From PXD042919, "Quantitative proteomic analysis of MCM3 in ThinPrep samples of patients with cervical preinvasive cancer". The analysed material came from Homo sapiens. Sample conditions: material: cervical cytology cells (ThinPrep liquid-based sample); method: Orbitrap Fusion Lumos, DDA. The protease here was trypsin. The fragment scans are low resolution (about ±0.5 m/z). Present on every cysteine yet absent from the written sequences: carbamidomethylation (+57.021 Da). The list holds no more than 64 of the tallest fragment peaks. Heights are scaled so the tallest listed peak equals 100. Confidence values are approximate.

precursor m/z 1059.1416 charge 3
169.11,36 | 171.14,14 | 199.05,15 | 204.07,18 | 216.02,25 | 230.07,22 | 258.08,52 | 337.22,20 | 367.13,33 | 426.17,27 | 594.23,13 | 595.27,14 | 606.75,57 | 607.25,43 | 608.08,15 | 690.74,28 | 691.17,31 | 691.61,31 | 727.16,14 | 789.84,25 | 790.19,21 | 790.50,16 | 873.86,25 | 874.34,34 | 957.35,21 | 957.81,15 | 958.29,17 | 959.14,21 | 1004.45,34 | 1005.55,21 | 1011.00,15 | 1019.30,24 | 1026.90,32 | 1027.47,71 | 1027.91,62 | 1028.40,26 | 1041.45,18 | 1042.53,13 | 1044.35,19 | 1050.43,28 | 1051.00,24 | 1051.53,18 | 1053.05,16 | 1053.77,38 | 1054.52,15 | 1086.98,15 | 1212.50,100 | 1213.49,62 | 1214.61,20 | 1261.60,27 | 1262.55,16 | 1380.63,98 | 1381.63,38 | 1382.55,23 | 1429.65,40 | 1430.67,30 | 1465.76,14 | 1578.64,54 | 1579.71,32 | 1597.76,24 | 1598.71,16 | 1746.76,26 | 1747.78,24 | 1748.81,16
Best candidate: GFSKGSSQGPAPCPAPAPTPAPASSSSCCGSGR
Posterior probability: 90%
Runners-up: none
Mods: only the fixed ones
Chemical formula: C129H203N41O47S3
Explained intensity: 45%
Protein match: Cysteine-rich C-terminal protein 1 (CRCT1, Q9UGL9)
Residues: 12-44
Taxon: Homo sapiens
Explained peaks: 1212.50 y12, 1380.63 y14, 1213.49 y12 13C, 606.75 y12^2+, 1578.64 y16, 1429.65 b15, 1381.63 y14 13C, 1004.45 b11, 874.34 y18^2+, 1579.71 y16 13C, 1430.67 b15 13C, 690.74 y14^2+, 1261.60 b13, 1746.76 y18, 789.84 y16^2+, 1597.76 b17, 1747.78 y18 13C, 957.35 y9, 1005.55 b11 13C, 1044.35 y10, 1262.55 b13 13C, 1598.71 b17 13C, 957.81 y20^2+